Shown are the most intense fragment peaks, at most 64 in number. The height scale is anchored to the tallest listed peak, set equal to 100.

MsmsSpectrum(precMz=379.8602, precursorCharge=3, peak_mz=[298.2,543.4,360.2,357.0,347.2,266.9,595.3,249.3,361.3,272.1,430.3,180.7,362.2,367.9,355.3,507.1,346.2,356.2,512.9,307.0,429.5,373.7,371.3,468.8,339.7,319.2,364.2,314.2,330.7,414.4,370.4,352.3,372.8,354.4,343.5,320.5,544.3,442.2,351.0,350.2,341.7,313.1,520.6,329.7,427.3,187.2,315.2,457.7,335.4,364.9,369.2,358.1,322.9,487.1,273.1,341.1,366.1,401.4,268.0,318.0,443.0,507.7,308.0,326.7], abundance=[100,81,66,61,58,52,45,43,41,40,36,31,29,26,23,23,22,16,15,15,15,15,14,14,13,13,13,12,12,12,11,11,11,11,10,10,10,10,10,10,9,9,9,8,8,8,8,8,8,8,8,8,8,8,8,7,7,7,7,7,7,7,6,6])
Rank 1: RVTGEPALS[+79.9663]K
Probability correct: 99%
Competing matches: none
Calculated monoisotopic mass: 1136.5591 Da; Intensity explained: 30%
Ion assignments: 298.2 y5^2+ | 543.4 b5 | 347.2 p-H3PO4^3+ | 595.3 y5 | 272.1 b5^2+ | 314.2 y2 | 414.4 b4 | 544.3 b5 isotope | 427.3 y3

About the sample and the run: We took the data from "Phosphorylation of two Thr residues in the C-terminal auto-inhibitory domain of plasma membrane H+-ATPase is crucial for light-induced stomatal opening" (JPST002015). Taxonomy: Arabidopsis thaliana. Sample conditions: material: guard cell protoplasts; extract: phosphopeptides (HAMMOC enrichment). For digestion, trypsin was used. Instrument = LTQ Orbitrap. Expect fragment mass errors of up to 0.5 m/z.